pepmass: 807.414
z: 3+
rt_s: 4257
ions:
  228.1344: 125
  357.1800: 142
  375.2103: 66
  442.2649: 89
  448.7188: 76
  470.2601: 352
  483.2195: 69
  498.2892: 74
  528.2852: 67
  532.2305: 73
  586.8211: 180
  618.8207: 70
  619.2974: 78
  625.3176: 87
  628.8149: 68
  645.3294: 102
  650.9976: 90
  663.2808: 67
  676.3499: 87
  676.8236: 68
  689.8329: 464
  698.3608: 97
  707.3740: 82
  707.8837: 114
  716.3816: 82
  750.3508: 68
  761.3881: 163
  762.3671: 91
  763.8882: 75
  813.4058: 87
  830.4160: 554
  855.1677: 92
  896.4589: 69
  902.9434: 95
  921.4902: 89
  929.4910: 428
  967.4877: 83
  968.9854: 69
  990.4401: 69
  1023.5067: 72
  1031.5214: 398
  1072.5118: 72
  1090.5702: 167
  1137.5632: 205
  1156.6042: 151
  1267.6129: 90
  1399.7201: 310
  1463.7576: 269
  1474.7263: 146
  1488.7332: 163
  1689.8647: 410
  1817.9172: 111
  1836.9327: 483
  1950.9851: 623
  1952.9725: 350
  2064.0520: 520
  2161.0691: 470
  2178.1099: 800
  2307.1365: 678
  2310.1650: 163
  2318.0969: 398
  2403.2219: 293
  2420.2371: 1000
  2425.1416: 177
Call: IENLNFFEKENLVNSMHTIK
Assignment confidence: very high
Theoretical neutral mass: 2419.2206 Da; Bond coverage: 15 of 19; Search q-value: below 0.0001; Protein match: GCN5-related N-acetyltransferase (Fjoh_2015, A5FIB9); Stretches of unproven order: F7-E8, K9-E10, M16-T18
Ions assigned: 228.1344 = internal-NL, 357.1800 = b3, 442.2649 = a4, 470.2601 = b4, 689.8329 = b11++, 698.3608 = y6-H2O, 707.3740 = y12++, 716.3816 = y6, 813.4058 = y7-NH3, 830.4160 = y7, 896.4589 = b15++, 929.4910 = y8, 967.4877 = y16-NH3++, 990.4401 = b8-NH3, 1072.5118 = b18-NH3++, 1137.5632 = b19++, 1156.6042 = y10, 1474.7263 = b12-NH3, 1689.8647 = y14, 1836.9327 = y15, 1950.9851 = y16, 2064.0520 = y17, 2161.0691 = b18, 2178.1099 = y18, 2307.1365 = y19, 2420.2371 = prec

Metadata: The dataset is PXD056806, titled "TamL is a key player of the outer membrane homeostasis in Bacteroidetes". Organism(s): Flavobacterium johnsoniae. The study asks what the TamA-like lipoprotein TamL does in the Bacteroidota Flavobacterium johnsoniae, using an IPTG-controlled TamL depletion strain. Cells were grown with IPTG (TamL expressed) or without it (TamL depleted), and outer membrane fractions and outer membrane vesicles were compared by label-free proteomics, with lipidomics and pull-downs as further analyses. Experimental condition: medium: CYE medium. The proteins had been digested by trypsin. Note that the instrument was timsTOF Pro.